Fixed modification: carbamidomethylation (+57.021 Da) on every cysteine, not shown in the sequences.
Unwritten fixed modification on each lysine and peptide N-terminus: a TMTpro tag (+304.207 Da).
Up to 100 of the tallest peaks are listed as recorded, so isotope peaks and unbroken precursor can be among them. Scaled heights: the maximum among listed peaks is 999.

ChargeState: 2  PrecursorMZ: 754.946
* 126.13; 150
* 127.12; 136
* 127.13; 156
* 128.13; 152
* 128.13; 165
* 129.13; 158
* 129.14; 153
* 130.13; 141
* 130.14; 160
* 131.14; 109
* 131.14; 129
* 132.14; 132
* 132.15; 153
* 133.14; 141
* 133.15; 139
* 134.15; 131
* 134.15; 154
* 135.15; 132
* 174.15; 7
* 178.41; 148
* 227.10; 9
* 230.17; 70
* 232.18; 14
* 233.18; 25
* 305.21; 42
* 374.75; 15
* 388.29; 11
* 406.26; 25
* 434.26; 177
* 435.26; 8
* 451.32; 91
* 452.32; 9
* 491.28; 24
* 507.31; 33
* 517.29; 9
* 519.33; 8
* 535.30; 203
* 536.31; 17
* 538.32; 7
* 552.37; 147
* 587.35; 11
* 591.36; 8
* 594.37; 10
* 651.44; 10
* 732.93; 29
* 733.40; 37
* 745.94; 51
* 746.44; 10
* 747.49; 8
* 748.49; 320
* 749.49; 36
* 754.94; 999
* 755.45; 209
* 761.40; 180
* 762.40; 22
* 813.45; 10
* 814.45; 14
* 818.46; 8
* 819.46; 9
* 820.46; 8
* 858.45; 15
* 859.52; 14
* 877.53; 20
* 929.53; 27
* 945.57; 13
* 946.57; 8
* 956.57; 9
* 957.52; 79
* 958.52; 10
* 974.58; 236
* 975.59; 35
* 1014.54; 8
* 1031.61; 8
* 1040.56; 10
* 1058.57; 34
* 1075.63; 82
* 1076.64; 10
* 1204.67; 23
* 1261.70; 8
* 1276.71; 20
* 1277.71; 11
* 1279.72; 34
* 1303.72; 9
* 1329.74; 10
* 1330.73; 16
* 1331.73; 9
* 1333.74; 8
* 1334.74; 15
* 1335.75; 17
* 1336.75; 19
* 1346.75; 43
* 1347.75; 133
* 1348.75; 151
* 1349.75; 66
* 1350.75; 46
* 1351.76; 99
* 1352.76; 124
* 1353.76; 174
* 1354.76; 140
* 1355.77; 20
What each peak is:
754.94 prec^2+
748.49 y_4
974.58 y_6
755.45 prec^2+ 13C
535.30 b_2
761.40 b_4
434.26 b_1
128.13 reporter
130.14 reporter
129.13 reporter
127.13 reporter
134.15 reporter
129.14 reporter
132.15 reporter
128.13 reporter
126.13 reporter
552.37 y_2
130.13 reporter
133.14 reporter
133.15 reporter
127.12 reporter
132.14 reporter
135.15 reporter
134.15 reporter
131.14 reporter
131.14 reporter
451.32 y_1
1075.63 y_7
957.52 b_6
745.94 prec-H2O^2+
305.21 cleaved tag
733.40 a_4
749.49 y_4 13C
975.59 y_6 13C
1058.57 b_7
507.31 a_2
929.53 a_6
406.26 a_1
762.40 b_4 13C
877.53 y_5
536.31 b_2 13C
858.45 b_5
374.75 y_4^2+
859.52 y_5-H2O
651.44 y_3
1040.56 b_7-H2O
958.52 b_6 13C
1076.64 y_7 13C
746.44 prec-H2O^2+ 13C
517.29 b_2-H2O
227.10 internal PE
956.57 y_6-H2O
452.32 y_1 13C
435.26 b_1 13C
538.32 y_7^2+
Call: ETPEPVTK
Probability correct: 99%
Bond coverage: 7 of 7
Protein match: Uncharacterized protein C3orf38 (C3orf38, Q5JPI3)
Location: 109-116
Organism: Homo sapiens
Precursor neutral mass: 1507.877 Da
Residues the ladder does not order: none

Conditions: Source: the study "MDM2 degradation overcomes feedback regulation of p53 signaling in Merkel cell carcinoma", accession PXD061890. The sample is from Homo sapiens. Peptides were produced with trypsin as the protease. MS/MS on Orbitrap Fusion Lumos, fragmentation by HCD.